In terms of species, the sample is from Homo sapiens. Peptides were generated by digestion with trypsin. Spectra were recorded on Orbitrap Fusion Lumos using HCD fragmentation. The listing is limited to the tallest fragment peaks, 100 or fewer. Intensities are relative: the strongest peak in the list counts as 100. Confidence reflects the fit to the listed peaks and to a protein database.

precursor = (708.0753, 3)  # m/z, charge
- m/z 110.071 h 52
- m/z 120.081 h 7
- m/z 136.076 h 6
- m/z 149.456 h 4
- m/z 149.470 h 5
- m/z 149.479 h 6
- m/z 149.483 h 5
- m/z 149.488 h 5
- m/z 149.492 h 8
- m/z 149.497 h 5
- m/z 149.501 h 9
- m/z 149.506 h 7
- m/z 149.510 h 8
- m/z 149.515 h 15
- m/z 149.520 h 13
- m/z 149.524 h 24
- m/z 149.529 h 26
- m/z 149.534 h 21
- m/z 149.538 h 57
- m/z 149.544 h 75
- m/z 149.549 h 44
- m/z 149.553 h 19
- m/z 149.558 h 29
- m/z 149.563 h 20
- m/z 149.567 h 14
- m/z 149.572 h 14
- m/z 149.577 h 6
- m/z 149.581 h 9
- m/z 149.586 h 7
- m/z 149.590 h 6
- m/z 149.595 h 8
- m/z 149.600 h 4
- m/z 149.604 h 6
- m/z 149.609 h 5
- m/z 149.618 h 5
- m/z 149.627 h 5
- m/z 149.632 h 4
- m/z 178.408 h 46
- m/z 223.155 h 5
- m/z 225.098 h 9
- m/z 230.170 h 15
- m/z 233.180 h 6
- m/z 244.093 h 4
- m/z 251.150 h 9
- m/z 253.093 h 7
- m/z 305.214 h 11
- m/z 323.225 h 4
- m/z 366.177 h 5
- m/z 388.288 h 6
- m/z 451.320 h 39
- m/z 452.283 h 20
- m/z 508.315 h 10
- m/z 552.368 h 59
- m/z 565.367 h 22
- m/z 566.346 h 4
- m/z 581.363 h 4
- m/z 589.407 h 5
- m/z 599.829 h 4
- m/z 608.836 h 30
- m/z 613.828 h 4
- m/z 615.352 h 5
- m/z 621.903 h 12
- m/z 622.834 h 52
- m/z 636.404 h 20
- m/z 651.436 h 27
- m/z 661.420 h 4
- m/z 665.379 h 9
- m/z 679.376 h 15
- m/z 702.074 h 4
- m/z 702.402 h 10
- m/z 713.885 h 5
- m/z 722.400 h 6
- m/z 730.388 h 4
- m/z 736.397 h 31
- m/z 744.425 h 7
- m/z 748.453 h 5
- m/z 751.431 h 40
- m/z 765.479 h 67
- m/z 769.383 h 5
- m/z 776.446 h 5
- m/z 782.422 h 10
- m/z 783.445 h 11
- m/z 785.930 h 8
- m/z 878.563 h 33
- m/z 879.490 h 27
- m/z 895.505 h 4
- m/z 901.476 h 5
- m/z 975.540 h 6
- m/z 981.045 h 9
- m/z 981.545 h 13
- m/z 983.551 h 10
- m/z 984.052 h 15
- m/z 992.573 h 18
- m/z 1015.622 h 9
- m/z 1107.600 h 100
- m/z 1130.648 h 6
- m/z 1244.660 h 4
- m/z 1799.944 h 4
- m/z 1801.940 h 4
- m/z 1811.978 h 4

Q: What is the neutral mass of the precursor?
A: 2121.204 Da, i.e. (m/z − 1.00728) × 3.

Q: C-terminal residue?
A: Lysine (K)

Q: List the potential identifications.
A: (tmtpro)-FIADQLDHLNVTK(tmtpro) [0.99]

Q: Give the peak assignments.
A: 110.071 (immonium H) | 120.081 (immonium F) | 223.155 (int HL-CO) | 225.098 (int DH-CO) | 244.093 (int DQ) | 251.150 (int HL) | 253.093 (int DH) | 305.214 (tag ion) | 366.177 (int LDH) | 451.320 (y(1)) | 452.283 (b(1)) | 508.315 (y(6)²⁺) | 552.368 (y(2)) | 565.367 (b(2)) | 613.828 (b(8)-H2O²⁺) | 622.834 (b(8)²⁺) | 636.404 (b(3)) | 651.436 (y(3)) | 679.376 (b(9)²⁺) | 702.074 (precursor-H2O³⁺) | 702.402 (precursor-NH3³⁺) | 736.397 (b(10)²⁺) | 748.453 (y(4)-NH3) | 751.431 (b(4)) | 765.479 (y(4)) | 785.930 (b(11)²⁺) | 878.563 (y(5)) | 879.490 (b(5)) | 975.540 (b(6)-NH3) | 992.573 (b(6)) | 1015.622 (y(6)) | 1107.600 (b(7)) | 1130.648 (y(7)) | 1244.660 (b(8))

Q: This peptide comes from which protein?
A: Large ribosomal subunit protein mL63 (MRPL57, Q9BQC6), residues 87 to 99.